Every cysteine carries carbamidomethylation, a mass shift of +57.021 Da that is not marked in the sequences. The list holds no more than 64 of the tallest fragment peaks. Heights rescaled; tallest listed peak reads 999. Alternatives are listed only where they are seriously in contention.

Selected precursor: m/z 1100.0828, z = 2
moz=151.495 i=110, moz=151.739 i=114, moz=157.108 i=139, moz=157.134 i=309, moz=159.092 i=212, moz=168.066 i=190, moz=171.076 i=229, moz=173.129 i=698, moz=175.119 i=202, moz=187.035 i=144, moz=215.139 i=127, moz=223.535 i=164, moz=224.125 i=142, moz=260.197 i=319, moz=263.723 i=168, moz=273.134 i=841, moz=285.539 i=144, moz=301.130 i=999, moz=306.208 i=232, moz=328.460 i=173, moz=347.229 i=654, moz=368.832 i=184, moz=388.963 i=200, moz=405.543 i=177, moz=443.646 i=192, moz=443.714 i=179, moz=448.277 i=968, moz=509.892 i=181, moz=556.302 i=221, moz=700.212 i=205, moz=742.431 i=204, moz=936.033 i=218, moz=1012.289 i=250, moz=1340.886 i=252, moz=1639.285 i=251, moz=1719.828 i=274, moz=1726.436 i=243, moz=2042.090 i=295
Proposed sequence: HYVRPHVGTYLDEAITSIK
Match probability: 80%
Runners-up: something else (20%)
Matched peaks: b2 = 301.130 | y4 = 448.277 | a2 = 273.134 | y3 = 347.229 | y2 = 260.197 | b4 = 556.302

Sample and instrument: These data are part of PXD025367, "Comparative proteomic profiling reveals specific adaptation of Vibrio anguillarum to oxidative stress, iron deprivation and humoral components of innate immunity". Sample details: organism: Vibrio anguillarum. The protease here was trypsin. Instrument and fragmentation method: Q Exactive, HCD.